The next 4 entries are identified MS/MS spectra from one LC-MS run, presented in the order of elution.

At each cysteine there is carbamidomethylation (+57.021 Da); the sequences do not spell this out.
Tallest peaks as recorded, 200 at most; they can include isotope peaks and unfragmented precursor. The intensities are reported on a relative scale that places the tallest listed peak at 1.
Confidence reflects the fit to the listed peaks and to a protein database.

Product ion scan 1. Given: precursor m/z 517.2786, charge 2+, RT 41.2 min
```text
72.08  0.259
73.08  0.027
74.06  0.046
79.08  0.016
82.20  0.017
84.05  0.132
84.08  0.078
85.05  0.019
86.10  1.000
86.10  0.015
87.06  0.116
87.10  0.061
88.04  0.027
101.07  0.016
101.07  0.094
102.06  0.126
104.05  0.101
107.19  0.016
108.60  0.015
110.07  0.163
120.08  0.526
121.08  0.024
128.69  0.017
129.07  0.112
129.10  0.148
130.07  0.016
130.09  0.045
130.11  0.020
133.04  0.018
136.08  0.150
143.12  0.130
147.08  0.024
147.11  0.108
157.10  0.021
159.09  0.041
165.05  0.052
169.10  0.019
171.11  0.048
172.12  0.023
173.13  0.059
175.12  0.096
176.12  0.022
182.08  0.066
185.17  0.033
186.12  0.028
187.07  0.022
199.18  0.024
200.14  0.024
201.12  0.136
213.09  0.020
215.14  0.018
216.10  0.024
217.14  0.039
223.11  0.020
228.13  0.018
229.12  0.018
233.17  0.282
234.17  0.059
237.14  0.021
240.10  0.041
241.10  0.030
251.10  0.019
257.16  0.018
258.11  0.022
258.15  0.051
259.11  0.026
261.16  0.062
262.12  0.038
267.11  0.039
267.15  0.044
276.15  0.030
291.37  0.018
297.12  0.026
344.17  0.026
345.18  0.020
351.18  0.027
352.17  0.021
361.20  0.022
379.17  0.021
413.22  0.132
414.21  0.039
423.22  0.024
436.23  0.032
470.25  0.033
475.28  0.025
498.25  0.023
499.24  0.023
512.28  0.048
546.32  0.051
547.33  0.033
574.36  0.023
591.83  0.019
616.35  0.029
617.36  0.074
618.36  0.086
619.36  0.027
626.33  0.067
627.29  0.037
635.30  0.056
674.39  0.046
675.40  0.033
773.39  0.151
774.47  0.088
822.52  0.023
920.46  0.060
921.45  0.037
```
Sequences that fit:
- LFFNVHEK (prob. 98%)
Mods: none
Precursor error: +3.3 ppm
Order taken from the database: none
Marked peaks: [(147.11, "y1"), (276.15, "y2"), (413.22, "y3"), (512.28, "y4"), (626.33, "y5"), (773.39, "y6"), (920.46, "y7"), (261.16, "b2"), (129.10, "y1-18"), (130.09, "y1-17"), (258.15, "y2-18"), (233.17, "a2"), (237.14, "int. VH"), (262.12, "int. FN"), (267.11, "int. HE"), (351.18, "int. NVH"), (498.25, "int. FNVH"), (72.08, "imm(V)"), (84.05, "imm(E-18)"), (84.08, "imm(K-17)"), (86.10, "imm(L/I)"), (87.06, "imm(N)"), (102.06, "imm(E)"), (110.07, "imm(H)"), (120.08, "imm(F)"), (73.08, "imm(V) 13C"), (85.05, "imm(E-18) 13C"), (87.10, "imm(L/I) 13C"), (121.08, "imm(F) 13C"), (130.11, "y1-18 13C"), (234.17, "a2 13C")]

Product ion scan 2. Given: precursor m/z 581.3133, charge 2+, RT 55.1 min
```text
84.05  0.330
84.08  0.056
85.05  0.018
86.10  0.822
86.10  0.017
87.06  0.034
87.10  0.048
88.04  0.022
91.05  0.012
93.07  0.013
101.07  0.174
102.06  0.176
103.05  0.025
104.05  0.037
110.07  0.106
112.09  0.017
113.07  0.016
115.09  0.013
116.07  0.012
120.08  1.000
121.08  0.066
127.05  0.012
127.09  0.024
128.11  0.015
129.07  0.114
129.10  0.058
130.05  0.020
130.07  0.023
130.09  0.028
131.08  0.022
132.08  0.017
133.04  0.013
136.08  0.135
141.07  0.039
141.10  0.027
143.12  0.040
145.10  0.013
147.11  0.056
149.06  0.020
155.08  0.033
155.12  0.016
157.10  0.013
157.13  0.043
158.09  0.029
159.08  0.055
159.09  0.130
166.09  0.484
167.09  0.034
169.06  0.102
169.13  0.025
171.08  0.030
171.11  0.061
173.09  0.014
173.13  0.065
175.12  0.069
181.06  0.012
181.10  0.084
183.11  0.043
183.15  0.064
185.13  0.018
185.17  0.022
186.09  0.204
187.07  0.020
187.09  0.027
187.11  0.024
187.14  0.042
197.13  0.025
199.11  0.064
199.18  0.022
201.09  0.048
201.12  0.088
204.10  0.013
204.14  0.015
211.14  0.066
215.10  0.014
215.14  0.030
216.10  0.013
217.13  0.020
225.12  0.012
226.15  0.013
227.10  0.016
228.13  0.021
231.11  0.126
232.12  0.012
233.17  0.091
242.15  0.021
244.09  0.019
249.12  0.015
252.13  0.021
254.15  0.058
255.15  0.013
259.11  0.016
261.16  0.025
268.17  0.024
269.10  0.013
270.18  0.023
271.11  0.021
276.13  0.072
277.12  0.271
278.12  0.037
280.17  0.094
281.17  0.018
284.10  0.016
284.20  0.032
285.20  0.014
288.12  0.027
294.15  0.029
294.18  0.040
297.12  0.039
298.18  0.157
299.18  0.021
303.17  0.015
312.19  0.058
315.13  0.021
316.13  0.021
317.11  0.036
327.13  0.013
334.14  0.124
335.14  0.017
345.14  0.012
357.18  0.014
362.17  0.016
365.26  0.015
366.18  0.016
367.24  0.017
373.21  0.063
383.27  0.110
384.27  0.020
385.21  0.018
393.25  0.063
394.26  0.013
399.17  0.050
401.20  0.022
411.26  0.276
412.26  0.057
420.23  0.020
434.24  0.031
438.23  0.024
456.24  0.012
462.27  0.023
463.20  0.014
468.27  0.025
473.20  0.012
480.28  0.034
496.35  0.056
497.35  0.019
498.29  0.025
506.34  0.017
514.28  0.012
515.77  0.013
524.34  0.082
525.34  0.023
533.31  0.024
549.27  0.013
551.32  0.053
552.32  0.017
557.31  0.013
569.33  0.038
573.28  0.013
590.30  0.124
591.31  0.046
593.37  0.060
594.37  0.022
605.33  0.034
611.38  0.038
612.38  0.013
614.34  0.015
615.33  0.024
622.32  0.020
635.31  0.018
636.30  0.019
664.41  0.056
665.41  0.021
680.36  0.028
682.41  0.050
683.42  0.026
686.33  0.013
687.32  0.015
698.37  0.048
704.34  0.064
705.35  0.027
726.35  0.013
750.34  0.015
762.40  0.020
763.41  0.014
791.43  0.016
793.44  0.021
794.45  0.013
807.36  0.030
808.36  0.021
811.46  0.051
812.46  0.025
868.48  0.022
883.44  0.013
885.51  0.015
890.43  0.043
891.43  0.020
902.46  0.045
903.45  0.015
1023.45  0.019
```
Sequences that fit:
- IPTVISAEGQF (prob. 99%)
Mods: none
Precursor error: +3.7 ppm
Order taken from the database: I1-P2
Marked peaks: [(166.09, "y1"), (294.15, "y2"), (211.14, "b2"), (312.19, "b3"), (411.26, "b4"), (524.34, "b5"), (611.38, "b6"), (682.41, "b7"), (811.46, "b8"), (868.48, "b9"), (276.13, "y2-18"), (277.12, "y2-17"), (334.14, "y3-17"), (294.18, "b3-18"), (393.25, "b4-18"), (506.34, "b5-18"), (593.37, "b6-18"), (664.41, "b7-18"), (793.44, "b8-18"), (183.15, "a2"), (284.20, "a3"), (383.27, "a4"), (496.35, "a5"), (131.08, "int. SA-28"), (141.07, "int. SA-18"), (158.09, "int. GQ-28"), (159.08, "int. SA"), (169.06, "int. EG-18"), (171.11, "int. PT-28"), (173.09, "int. AE-28"), (173.13, "int. TV-28"), (181.10, "int. PT-18"), (183.11, "int. TV-18"), (186.09, "int. GQ"), (187.07, "int. EG"), (199.11, "int. PT"), (201.09, "int. AE"), (201.12, "int. TV"), (280.17, "int. PTV-18"), (288.12, "int. SAE"), (297.12, "int. EGQ-18"), (298.18, "int. PTV"), (315.13, "int. EGQ"), (345.14, "int. SAEG"), (401.20, "int. ISAE"), (498.29, "int. PTVIS"), (569.33, "int. PTVISA"), (84.05, "imm(E-18)"), (86.10, "imm(L/I)"), (101.07, "imm(Q)"), (102.06, "imm(E)"), (120.08, "imm(F)"), (85.05, "imm(E-18) 13C"), (87.10, "imm(L/I) 13C"), (121.08, "imm(F) 13C"), (167.09, "y1 13C"), (278.12, "y2-17 13C"), (281.17, "int. PTV-18 13C"), (285.20, "a3 13C"), (335.14, "y3-17 13C"), (384.27, "a4 13C"), (394.26, "b4-18 13C"), (412.26, "b4 13C"), (497.35, "a5 13C"), (525.34, "b5 13C"), (594.37, "b6-18 13C"), (612.38, "b6 13C"), (665.41, "b7-18 13C"), (683.42, "b7 13C"), (794.45, "b8-18 13C"), (812.46, "b8 13C")]

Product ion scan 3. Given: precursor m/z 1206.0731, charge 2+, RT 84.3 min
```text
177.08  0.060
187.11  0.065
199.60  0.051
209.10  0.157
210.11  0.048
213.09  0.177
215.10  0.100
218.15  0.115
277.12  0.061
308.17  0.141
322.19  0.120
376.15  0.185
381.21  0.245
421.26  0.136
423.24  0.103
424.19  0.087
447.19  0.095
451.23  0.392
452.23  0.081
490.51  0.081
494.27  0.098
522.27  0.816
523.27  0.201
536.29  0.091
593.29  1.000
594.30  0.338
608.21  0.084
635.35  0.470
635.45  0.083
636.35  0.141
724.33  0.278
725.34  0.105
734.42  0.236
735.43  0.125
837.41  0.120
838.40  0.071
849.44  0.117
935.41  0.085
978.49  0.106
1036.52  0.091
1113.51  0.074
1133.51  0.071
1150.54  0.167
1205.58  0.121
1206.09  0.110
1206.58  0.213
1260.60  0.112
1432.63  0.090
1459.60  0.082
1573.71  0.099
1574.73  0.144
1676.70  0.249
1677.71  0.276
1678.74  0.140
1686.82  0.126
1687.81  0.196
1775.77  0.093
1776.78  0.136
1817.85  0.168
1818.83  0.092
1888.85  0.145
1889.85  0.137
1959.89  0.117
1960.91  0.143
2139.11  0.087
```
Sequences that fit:
- DVVHALVDEGDFFEIMPDYAK picked at isotope +1 (prob. 99%)
Mods: none
Order taken from the database: D1-V2, V3-H4, G10-D11, F13-E14, P17-D18, A20-K21
Marked peaks: [(218.15, "y2"), (381.21, "y3"), (593.29, "y5"), (724.33, "y6"), (837.41, "y7"), (1113.51, "y9"), (1260.60, "y10"), (1432.63, "y12"), (1676.70, "y14"), (1775.77, "y15"), (1888.85, "y16"), (1959.89, "y17"), (215.10, "b2"), (451.23, "b4"), (522.27, "b5"), (635.35, "b6"), (734.42, "b7"), (849.44, "b8"), (978.49, "b9"), (1150.54, "b11"), (1573.71, "b14"), (1686.82, "b15"), (1817.85, "b16"), (187.11, "a2"), (423.24, "a4"), (494.27, "a5"), (1205.58, "p^2"), (209.10, "int. HA"), (213.09, "int. PD"), (277.12, "int. FE"), (308.17, "int. VHA"), (322.19, "int. HAL"), (376.15, "int. PDY"), (421.26, "int. VHAL"), (424.19, "int. FFE"), (447.19, "int. PDYA"), (210.11, "int. HA 13C"), (452.23, "b4 13C"), (523.27, "b5 13C"), (594.30, "y5 13C"), (636.35, "b6 13C"), (725.34, "y6 13C"), (735.43, "b7 13C"), (1574.73, "b14 13C"), (1677.71, "y14 13C"), (1776.78, "y15 13C"), (1889.85, "y16 13C"), (1960.91, "y17 13C")]

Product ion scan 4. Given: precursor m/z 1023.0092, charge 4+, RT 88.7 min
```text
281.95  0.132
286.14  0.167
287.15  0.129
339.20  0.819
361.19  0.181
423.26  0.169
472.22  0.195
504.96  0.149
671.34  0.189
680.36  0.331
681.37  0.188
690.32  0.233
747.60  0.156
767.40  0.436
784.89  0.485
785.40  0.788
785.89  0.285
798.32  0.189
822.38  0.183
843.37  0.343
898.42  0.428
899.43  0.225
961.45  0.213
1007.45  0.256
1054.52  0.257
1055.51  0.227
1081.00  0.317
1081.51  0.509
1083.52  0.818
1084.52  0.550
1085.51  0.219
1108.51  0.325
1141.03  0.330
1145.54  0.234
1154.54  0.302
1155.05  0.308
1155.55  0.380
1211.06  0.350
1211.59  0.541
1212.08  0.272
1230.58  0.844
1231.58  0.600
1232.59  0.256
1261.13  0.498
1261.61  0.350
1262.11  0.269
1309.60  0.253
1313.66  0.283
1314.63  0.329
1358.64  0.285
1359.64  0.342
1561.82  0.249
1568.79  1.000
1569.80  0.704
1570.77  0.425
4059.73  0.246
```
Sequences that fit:
- FPGSFTANNATPIFLGHGTDDFLVPLQFGQMSEQYIK picked at isotope +1 (prob. 90%)
Mods: none
Order taken from the database: F1-N8, N9-A10, P12-D21, P25-L26, G29-Q30, E33-Q34, Y35-K37
Marked peaks: [(423.26, "y3"), (680.36, "y5"), (767.40, "y6"), (898.42, "y7"), (1083.52, "y9"), (1230.58, "y10"), (1358.64, "y11"), (1568.79, "y13"), (784.89, "y13^2"), (822.38, "b8"), (1007.45, "b10"), (1108.51, "b11"), (1081.00, "b21^2"), (1154.54, "b22^2"), (1211.06, "b23^2"), (690.32, "b7-18"), (1145.54, "b22-18^2"), (339.20, "int. PLQ"), (681.37, "y5 13C"), (785.40, "y13^2 13C"), (899.43, "y7 13C"), (1081.51, "b21^2 13C"), (1084.52, "y9 13C"), (1155.05, "b22^2 13C"), (1155.55, "b22^2 13C2"), (1231.58, "y10 13C"), (1232.59, "y10 13C2"), (1569.80, "y13 13C")]

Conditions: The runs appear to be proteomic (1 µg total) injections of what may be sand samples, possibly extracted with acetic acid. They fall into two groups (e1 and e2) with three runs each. The peptides come from proteins digested with trypsin. Tandem mass spectra were obtained by HCD.